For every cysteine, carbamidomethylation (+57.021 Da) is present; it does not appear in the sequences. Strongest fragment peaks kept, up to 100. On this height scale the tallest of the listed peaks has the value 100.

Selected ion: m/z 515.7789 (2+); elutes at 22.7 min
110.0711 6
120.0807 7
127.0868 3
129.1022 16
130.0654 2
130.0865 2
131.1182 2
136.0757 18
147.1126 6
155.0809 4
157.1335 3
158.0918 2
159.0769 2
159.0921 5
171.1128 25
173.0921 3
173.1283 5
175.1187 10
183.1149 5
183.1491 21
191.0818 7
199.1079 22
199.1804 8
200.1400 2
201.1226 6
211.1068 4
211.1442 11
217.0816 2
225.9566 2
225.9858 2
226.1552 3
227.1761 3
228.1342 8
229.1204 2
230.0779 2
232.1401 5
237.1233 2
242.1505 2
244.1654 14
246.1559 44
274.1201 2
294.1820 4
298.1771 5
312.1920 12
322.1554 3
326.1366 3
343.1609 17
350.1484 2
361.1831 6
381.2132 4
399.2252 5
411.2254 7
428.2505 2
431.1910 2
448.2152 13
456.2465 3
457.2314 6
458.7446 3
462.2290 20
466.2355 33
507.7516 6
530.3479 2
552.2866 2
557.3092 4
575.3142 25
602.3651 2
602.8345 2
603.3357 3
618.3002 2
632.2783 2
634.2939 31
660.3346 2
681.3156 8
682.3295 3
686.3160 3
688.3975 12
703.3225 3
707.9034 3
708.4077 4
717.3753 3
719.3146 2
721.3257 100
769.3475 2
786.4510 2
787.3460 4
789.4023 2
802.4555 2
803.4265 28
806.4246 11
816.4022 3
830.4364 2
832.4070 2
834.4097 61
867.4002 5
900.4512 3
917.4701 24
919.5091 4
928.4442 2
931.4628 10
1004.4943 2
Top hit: INDLLTEGR [confident, 99%]
Calculated monoisotopic mass: 1029.5455 Da
Cleavages seen: 8 of 8
Observed mass: 1029.543 Da
Termini: one end was not made by the enzyme
Peak labels: y1-NH3 at 158.0918, y1 at 175.1187, a2 at 200.1400, b2-NH3 at 211.1068, b2 at 228.1342, y2 at 232.1401, b3-NH3 at 326.1366, b3 at 343.1609, y3 at 361.1831, a4 at 428.2505, b4 at 456.2465, y4 at 462.2290, y5-H2O at 557.3092, y5 at 575.3142, y6 at 688.3975, y7 at 803.4265, y8 at 917.4701

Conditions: The sample is from Scophthalmus maximus. Recorded for this sample: material: liver lipid droplets; time: 48 hours post-injection; treatment: PBS injection (control). The digest was prepared with trypsin. Mass spectrometer Q Exactive HF, fragmentation HCD.